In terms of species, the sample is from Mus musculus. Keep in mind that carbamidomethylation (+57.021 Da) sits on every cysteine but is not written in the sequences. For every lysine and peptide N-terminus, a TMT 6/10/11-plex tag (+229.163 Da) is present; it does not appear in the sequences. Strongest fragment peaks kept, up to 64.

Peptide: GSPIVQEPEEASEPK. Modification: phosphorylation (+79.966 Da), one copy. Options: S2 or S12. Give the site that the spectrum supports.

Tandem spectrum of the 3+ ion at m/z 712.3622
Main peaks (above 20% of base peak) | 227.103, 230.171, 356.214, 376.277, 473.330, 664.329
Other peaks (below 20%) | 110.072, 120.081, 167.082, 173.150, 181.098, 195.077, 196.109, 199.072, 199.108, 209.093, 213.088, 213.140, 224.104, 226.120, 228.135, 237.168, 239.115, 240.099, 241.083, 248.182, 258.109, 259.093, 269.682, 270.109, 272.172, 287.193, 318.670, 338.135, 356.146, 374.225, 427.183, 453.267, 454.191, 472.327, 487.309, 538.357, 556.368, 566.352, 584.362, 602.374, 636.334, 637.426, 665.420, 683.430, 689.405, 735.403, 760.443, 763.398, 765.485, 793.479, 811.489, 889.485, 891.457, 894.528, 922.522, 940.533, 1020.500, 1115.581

site: S2 | peptide: GS(ph)PIVQEPEEASEPK. ion(s): b2 at 454.191, b4 at 664.329 and b5 at 763.398 | fits: S2 | does not fit: S12.

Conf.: confident
Peak identities:
- internal-EP-CO, 199.108
- internal-EP-H2O, 209.093
- internal-EP, 227.103
- internal-VQ, 228.135
- intact tag, 230.171
- y2²⁺, 237.168
- internal-QE-H2O, 240.099
- internal-EE-H2O, 241.083
- internal-QE, 258.109
- internal-EE, 259.093
- b1, 287.193
- internal-EPE-H2O, 338.135
- internal-EPE, 356.146
- b2-H3PO4, 356.214
- y1, 376.277
- internal-PEEA, 427.183
- b3-H3PO4, 453.267
- b2, 454.191
- y2, 473.330
- b4-H3PO4, 566.352
- y3-H2O, 584.362
- y3, 602.374
- a4, 636.334
- b4, 664.329
- b5-H3PO4, 665.420
- y4, 689.405
- a5, 735.403
- y5, 760.443
- b5, 763.398
- b6-H3PO4, 793.479
- y6, 889.485
- b6, 891.457
- b7-H3PO4, 922.522
- b7, 1020.500
- y8, 1115.581